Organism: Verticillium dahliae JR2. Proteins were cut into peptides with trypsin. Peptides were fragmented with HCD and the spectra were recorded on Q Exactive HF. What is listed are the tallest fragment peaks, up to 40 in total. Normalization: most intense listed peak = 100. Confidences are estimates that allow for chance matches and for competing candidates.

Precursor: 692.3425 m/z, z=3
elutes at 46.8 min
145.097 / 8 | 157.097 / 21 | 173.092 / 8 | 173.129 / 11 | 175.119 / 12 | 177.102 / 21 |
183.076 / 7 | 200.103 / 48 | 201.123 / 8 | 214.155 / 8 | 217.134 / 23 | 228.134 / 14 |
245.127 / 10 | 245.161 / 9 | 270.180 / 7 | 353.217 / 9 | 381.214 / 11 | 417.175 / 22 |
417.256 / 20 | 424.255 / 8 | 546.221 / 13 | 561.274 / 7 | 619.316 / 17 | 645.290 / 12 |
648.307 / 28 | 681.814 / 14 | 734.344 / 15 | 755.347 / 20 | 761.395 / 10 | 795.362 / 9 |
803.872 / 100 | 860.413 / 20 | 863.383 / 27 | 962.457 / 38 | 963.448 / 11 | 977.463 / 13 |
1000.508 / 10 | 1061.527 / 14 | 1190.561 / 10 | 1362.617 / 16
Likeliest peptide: GVAQLPFGDEVVEDSDKNR
ID confidence: 99%
Could also be: none close
Elemental formula: C88H139N25O33 | Calculated monoisotopic mass: 2073.9967 Da | Precursor error: +4.3 ppm | Intensity explained: 72% | Bonds covered: 14 of 18 | Measured neutral mass: 2074.006 Da | Residues whose order the peaks leave open: G1-V2, G8-D9, S15-D16, K17-N18
What each peak is: 157.10 b2, 175.12 y1, 200.10 AQ internal, 217.13 PF-CO internal, 228.13 b3, 245.13 PF internal, 417.18 PFGD internal, 417.26 y3, 546.22 PFGDE internal, 619.32 y5, 645.29 PFGDEV internal, 681.81 y12++, 734.34 y6, 755.35 y13++, 795.36 y14-NH3++, 803.87 y14++, 860.41 y15++, 863.38 y7, 962.46 y8, 1061.53 y9, 1190.56 y10, 1362.62 y12